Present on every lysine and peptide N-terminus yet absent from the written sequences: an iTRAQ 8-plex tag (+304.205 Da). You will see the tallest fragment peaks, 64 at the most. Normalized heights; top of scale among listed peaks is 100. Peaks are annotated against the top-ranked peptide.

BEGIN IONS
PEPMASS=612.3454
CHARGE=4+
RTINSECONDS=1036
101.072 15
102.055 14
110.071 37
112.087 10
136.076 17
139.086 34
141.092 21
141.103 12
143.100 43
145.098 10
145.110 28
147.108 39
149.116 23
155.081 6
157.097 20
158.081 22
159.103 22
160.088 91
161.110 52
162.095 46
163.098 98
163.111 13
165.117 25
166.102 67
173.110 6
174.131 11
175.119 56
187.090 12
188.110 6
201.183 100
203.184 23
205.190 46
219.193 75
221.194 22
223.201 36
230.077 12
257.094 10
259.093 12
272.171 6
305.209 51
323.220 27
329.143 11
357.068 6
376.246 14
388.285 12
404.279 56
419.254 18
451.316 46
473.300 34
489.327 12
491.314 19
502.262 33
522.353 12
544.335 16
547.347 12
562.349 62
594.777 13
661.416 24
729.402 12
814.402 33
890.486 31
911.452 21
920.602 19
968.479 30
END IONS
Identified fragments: 562.349: b3, 404.279: b1, 175.119: y1, 473.300: b2-H2O, 502.262: y4, 814.402: y7, 890.486: b6, 968.479: y9, 661.416: b4, 911.452: y8, 491.314: b2, 544.335: b3-H2O, 101.072: Q immonium, 102.055: E immonium, 729.402: y11 2+, 547.347: internal-GKG, 329.143: internal-VND, 112.087: R-NH3 immonium
ID: VSAVNDVGKGPPSQPTER - 99%
Modifications: only the fixed ones
Monoisotopic mass: 2445.3437 Da
Bond coverage: 11 of 17
Observed mass: 2445.352 Da

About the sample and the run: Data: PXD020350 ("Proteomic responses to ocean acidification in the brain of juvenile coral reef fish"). In terms of species, the sample is from Acanthochromis polyacanthus. The protease used was trypsin. The experiment used Q Exactive HF as its mass spectrometer.